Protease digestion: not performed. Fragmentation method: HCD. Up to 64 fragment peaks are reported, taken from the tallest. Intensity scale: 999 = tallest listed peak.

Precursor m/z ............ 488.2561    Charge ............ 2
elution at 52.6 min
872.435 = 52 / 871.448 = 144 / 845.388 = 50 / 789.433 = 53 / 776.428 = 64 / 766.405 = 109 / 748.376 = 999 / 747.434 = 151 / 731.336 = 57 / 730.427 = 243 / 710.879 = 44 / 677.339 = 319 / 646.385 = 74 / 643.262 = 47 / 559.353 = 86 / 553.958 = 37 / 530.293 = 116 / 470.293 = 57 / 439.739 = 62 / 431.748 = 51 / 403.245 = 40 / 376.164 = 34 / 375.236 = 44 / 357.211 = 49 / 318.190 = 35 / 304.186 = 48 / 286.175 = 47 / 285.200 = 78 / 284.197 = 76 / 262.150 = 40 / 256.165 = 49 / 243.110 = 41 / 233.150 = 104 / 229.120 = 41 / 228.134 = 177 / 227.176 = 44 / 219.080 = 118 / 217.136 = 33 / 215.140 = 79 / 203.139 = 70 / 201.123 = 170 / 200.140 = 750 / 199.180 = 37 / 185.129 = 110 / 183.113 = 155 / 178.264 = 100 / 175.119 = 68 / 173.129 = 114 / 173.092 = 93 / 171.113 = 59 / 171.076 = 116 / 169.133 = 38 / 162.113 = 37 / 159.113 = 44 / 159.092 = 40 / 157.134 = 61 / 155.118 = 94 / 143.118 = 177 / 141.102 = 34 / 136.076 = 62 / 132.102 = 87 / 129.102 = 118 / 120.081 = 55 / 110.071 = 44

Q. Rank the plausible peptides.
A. NIAGNIMSR
How sure: 95%

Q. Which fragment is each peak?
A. 175.119 [y1] | 200.140 [a2] | 228.134 [b2] | 243.110 [int. AGN] | 262.150 [y2] | 376.164 [y3-NH3] | 677.339 [y6] | 748.376 [y7]